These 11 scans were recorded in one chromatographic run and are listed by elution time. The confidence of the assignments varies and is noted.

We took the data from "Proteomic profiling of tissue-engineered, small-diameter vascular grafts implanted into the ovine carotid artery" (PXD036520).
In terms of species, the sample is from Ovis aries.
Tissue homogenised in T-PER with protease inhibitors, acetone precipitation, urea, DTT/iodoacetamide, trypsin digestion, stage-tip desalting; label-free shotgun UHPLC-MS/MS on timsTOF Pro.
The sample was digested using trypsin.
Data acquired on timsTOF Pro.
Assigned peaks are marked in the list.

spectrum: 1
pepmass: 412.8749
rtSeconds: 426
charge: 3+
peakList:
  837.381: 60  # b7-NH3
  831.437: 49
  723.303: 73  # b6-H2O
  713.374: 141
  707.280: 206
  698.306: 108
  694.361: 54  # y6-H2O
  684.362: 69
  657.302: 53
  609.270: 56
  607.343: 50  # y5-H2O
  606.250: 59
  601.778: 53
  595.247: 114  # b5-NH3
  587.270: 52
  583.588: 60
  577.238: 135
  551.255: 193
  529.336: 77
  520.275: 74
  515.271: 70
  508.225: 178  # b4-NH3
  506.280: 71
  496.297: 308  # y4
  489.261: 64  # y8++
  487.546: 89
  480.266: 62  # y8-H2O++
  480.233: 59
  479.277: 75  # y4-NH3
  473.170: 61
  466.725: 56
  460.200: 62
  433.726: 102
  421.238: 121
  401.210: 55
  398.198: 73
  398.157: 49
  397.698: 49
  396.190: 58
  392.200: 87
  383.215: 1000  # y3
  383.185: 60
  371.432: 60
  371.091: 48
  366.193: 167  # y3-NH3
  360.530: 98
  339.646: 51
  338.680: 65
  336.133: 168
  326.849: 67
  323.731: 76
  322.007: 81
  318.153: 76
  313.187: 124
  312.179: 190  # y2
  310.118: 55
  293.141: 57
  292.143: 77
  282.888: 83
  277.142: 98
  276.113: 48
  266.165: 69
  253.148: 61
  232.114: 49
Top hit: (+43.01)-DTHKSEIAHR, speculative, 30%; alternatively DTHK(+43.01)SEIAHR, speculative, 10%; alternatively another sequence or form, tentative, 60%

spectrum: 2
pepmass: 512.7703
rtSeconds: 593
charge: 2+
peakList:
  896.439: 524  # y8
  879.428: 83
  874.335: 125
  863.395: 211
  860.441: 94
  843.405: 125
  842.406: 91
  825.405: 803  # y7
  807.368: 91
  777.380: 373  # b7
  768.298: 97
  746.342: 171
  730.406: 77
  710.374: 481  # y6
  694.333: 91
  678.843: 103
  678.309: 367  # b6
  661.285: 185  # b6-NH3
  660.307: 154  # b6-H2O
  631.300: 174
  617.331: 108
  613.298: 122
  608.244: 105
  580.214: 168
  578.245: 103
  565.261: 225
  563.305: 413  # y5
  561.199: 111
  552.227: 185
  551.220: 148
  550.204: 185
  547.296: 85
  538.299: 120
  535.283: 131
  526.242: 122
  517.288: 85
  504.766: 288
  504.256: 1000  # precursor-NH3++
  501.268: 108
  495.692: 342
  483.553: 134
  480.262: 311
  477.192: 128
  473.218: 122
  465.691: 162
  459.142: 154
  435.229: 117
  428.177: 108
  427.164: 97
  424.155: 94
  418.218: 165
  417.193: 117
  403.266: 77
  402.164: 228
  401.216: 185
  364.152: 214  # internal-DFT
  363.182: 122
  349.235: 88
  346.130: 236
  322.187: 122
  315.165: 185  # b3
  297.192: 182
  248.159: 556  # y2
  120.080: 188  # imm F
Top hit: KADFTDVTK, firm, 99%

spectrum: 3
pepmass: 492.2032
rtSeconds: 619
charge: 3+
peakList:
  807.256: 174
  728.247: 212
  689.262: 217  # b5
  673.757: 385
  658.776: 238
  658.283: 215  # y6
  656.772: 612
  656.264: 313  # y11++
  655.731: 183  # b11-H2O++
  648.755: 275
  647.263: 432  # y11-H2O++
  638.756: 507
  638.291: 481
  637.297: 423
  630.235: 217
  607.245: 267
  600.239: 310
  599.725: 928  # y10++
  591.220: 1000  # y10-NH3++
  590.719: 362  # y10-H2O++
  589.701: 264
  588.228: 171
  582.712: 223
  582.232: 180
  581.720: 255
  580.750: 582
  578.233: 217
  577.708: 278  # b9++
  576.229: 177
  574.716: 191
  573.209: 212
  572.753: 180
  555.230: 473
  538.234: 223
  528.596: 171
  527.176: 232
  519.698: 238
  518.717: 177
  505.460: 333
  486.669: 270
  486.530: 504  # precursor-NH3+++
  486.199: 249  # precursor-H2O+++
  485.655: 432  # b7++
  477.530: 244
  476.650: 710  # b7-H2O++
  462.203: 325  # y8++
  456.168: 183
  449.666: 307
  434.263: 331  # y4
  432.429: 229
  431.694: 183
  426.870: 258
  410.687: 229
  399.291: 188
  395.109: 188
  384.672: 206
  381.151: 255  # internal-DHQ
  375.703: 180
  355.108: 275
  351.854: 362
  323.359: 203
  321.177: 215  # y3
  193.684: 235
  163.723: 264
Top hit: YIC(+57.02)DHQDALSSK and a calcium ion in place of two protons (+37.947 Da), position not fixed by the fragments, good, 90%

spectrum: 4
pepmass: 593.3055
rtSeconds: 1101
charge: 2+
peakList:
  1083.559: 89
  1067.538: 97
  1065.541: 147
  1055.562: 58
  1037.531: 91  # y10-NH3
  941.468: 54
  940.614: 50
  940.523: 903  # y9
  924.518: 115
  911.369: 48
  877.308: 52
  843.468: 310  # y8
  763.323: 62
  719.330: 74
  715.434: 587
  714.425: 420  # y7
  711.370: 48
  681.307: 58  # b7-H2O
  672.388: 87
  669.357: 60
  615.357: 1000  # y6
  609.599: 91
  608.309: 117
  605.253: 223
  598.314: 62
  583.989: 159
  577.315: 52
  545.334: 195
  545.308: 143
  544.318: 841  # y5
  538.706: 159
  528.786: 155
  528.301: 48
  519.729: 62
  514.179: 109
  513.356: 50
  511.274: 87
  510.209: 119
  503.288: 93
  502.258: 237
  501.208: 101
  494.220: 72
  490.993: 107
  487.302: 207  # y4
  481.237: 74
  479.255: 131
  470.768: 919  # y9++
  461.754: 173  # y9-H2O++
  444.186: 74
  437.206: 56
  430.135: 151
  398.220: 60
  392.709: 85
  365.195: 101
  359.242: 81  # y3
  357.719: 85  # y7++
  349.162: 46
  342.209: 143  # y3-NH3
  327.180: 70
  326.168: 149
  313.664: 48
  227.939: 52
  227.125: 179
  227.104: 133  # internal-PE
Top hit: MNPEVAGQLAR, firm, 99%

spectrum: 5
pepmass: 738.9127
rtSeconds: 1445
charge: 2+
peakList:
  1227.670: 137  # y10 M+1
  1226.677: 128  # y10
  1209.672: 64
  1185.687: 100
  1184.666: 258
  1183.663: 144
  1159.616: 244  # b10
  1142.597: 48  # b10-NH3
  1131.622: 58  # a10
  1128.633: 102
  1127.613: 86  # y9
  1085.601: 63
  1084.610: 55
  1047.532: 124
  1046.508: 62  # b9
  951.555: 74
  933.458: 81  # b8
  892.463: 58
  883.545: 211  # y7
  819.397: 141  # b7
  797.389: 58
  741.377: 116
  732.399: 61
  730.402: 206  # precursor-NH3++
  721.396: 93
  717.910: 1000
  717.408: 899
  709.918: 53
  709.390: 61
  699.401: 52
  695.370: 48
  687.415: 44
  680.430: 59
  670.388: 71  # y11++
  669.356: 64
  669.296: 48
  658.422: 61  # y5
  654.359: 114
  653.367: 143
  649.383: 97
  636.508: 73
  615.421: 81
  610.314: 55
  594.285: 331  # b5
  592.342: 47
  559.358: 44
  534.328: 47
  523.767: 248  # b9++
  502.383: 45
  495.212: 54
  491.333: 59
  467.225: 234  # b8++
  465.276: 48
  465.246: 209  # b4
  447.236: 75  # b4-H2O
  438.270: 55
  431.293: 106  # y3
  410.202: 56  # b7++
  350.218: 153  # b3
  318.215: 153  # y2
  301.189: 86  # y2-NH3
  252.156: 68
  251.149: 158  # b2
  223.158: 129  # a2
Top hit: HLVDEPQNLIK(+43.01)K, good, 85%; alternatively another sequence or form, speculative, 15%

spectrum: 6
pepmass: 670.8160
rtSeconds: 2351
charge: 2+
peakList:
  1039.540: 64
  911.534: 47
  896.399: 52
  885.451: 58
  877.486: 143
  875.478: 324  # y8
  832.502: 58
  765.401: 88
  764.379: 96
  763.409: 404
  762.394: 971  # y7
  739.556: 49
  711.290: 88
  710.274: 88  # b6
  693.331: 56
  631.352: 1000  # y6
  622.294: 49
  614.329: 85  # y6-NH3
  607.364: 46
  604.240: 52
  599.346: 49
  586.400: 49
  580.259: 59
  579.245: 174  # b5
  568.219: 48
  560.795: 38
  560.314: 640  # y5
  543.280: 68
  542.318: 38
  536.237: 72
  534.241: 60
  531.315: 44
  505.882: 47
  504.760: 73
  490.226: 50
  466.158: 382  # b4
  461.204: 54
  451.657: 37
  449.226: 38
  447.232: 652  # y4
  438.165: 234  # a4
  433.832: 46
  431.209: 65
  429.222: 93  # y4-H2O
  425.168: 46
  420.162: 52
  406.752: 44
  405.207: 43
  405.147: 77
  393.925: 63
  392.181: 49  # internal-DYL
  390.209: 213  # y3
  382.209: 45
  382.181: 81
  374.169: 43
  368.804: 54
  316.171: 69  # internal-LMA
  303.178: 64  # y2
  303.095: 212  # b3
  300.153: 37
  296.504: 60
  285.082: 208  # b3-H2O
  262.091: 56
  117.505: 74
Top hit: (+43.01)-GSDYLMALGSQR, good, 90%

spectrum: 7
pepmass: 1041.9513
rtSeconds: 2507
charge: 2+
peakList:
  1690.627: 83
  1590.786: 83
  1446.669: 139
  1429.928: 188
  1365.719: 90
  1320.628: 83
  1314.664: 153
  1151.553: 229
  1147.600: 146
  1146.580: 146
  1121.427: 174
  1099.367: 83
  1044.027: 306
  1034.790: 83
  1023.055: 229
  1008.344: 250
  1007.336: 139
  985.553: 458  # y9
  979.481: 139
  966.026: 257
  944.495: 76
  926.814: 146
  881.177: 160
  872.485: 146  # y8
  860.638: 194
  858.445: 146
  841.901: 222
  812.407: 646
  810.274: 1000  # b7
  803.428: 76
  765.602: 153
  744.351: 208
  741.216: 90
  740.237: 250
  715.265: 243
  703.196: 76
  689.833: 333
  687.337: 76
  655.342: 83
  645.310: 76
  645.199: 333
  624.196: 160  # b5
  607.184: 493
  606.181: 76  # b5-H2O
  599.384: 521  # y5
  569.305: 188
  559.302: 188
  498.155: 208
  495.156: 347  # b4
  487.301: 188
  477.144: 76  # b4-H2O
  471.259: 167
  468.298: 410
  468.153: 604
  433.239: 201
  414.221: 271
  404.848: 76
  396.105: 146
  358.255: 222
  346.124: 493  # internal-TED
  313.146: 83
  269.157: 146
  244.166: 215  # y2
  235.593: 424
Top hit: C(+39.99)SYTEDAQC(+57.02)IDGTIEIPK, speculative, 35%; alternatively another sequence or form, fair, 65%

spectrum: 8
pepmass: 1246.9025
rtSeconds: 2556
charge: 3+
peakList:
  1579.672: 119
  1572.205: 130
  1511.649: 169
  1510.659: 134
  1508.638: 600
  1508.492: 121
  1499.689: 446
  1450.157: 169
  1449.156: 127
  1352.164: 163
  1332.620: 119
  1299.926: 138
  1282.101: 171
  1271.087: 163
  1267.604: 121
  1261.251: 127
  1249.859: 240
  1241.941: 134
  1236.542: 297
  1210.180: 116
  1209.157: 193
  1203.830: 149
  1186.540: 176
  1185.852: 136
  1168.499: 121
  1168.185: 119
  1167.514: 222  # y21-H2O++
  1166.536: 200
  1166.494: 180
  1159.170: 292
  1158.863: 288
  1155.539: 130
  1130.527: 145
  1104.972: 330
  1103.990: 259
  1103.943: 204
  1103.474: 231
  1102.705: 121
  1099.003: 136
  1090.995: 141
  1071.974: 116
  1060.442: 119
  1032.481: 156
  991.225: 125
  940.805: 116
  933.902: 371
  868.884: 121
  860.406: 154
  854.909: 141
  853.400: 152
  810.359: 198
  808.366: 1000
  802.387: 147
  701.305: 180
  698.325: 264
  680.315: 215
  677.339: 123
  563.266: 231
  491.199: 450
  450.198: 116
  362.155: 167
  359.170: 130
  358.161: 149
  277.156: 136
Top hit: MATSVGTTPGGTTPAGMTSAGTTPESEKDAEFQEHEK, speculative, 25%; alternatively another sequence or form, fair, 75%

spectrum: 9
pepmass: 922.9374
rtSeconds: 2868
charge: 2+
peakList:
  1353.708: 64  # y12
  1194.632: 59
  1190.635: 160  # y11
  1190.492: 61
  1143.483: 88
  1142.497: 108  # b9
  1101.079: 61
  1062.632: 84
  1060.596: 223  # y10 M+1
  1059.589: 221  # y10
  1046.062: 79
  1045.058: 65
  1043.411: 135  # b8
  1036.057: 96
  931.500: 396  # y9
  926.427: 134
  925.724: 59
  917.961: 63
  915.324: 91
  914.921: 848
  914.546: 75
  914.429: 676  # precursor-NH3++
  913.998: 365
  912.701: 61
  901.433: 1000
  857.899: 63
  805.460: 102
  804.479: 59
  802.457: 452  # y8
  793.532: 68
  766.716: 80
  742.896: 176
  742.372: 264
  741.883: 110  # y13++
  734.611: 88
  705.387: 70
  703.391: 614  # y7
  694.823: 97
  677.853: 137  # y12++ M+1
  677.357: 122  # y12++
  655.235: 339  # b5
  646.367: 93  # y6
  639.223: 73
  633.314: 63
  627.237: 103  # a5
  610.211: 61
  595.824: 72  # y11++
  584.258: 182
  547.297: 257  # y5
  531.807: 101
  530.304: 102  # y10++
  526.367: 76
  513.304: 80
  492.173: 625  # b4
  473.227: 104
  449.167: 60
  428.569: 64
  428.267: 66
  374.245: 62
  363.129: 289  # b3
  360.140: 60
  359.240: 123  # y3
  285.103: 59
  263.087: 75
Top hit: (+43.01)-GFDEYMKEVGVGMALR, good, 90%

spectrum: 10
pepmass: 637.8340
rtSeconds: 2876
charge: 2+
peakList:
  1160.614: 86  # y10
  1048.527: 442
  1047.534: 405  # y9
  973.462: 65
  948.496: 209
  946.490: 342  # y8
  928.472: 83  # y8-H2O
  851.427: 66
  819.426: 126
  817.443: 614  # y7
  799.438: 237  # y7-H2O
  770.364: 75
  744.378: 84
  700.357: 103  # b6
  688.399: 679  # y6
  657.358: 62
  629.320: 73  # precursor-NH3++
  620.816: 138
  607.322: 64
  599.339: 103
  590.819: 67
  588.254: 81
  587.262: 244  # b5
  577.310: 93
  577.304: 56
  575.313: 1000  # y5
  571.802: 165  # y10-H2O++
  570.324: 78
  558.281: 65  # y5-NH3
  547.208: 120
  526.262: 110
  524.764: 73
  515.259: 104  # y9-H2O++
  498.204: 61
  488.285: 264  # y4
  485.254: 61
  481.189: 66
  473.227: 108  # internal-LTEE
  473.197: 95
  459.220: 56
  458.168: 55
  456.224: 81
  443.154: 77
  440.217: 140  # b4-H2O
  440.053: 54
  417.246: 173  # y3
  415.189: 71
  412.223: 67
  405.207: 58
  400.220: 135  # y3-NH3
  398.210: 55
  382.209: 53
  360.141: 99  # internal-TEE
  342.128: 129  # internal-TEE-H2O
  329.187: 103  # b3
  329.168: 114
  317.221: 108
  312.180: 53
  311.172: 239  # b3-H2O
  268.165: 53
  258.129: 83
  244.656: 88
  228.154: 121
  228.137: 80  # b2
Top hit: (+43.01)-ALTEELSALER, good, 90%

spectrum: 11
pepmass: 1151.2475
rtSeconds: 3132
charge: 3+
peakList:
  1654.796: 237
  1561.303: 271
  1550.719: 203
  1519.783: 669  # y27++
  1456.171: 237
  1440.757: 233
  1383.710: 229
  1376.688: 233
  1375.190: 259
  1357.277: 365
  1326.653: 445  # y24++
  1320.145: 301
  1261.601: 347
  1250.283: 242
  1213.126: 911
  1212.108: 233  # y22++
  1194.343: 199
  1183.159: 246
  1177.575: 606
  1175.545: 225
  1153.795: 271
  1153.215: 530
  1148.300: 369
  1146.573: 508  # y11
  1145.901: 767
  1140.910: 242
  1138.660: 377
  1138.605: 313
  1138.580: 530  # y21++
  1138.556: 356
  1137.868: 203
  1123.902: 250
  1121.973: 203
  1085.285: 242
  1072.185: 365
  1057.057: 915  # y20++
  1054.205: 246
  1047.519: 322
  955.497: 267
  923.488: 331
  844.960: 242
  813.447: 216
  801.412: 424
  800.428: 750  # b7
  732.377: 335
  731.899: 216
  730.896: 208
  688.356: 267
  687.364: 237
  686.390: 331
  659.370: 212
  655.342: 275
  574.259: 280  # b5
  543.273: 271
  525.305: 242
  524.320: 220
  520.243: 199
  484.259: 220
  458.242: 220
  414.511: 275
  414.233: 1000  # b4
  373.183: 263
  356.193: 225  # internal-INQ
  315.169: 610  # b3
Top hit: (+43.01)-ATVVC(+57.02)LINDFYPGSVNVVWKADGSTINQNVK, tentative, 40%; alternatively another sequence or form, tentative, 60%